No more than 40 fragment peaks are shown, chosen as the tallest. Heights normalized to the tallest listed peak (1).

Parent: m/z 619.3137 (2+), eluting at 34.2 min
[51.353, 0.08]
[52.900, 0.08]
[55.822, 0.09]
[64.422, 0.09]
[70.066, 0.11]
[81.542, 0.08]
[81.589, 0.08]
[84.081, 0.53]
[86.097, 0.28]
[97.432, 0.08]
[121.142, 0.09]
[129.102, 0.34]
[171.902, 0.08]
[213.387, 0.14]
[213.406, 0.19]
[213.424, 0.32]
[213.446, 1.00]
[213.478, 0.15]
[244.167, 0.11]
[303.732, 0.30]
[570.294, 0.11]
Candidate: KNYVYPDNPK 0.60
Peak identities:
imm P	70.066
imm K-NH3	84.081
y1-H2O	129.102
y2	244.167
y5	570.294

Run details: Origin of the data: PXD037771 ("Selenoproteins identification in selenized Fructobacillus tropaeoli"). Taxonomy: Fructobacillus tropaeoli. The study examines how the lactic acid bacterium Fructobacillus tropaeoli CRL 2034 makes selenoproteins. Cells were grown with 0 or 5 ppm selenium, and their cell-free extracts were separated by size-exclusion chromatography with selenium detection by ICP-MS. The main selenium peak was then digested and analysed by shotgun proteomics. Sample details: strain: CRL 2034; material: cell-free extract; medium: MRSf; time: 24 h growth; extract: size-exclusion chromatography selenium peak fraction, trypsin digest. Protease for the digest: trypsin. Tandem mass spectra were obtained on Q Exactive HF by means of HCD fragmentation.